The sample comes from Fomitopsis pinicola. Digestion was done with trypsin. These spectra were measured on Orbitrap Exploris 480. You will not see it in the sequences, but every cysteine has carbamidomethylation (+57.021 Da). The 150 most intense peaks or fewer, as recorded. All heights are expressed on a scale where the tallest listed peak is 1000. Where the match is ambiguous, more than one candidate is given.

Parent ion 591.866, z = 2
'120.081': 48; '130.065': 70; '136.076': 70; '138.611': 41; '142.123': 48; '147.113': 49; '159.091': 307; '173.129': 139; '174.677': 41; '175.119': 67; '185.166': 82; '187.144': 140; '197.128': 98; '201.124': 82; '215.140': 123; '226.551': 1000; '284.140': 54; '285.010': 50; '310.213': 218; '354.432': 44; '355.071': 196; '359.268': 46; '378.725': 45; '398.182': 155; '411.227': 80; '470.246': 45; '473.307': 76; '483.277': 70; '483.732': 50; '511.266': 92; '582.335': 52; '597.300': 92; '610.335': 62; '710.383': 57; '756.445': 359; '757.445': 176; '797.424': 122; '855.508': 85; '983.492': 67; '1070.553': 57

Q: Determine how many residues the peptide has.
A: A total of 10 residues.

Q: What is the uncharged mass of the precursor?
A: 1181.717 Da, from (m/z − 1.00728) × 2.

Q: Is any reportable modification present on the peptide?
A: Modifications to report: none.

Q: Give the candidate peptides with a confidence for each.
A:
#1 LTIVPWNIVK	secure

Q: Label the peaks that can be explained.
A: 147.113 (y1), 359.268 (y3), 473.307 (y4), 756.445 (y6), 378.725 (y6(2+)), 855.508 (y7), 215.140 (b2), 197.128 (b2-H2O), 310.213 (b3-H2O), 187.144 (a2), 398.182 (int(PWN)), 511.266 (int(PWNI)), 610.335 (int(PWNIV)), 159.091 (imm(W)), 757.445 (y6 isotope)

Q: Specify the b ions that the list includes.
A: b2.

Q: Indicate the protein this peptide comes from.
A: Mannosyltransferase (DAEQUDRAFT_659673, A0A165UID0, Daedalea quercina), residues 292 to 301.